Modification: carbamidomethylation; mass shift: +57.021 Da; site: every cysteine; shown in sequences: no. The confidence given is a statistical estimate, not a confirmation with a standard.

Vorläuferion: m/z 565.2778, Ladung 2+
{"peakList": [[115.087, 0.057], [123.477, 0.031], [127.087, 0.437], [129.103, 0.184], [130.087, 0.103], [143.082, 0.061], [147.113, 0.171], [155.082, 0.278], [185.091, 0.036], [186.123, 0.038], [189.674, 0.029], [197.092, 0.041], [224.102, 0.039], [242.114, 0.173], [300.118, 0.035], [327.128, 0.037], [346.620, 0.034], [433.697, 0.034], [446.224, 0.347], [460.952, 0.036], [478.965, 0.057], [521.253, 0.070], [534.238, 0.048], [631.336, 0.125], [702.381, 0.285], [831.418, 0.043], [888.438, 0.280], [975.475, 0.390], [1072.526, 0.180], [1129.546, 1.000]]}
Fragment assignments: 147.113 is y1 +K; 446.224 is y4 +P[Oxidation]GE; 631.336 is y6 +GK; 702.381 is y7 +A; 831.418 is y8 +E; 888.438 is y9 +G; 975.475 is y10 +S; 1072.526 is y11 +P; 155.082 is b2 +GP; 242.114 is b3 +S; 129.103 is y1-H2O; 130.087 is y1-NH3; 224.102 is b3-H2O; 127.087 is a2; 1129.546 is precursor; 185.091 is int PS; 186.123 is int GK; 300.118 is int P[Oxidation]GE
Likeliest peptide: GPSGEAGKP[Oxidation]GEK - 0.70
Measured neutral mass: 1128.541 Da

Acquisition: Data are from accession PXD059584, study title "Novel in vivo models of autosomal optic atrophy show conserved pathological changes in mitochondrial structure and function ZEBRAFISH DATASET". Origin (species): Danio rerio. Digestion enzyme: trypsin. MS instrument: Q Exactive. Charge deconvolution was applied to those fragments whose charge was readable.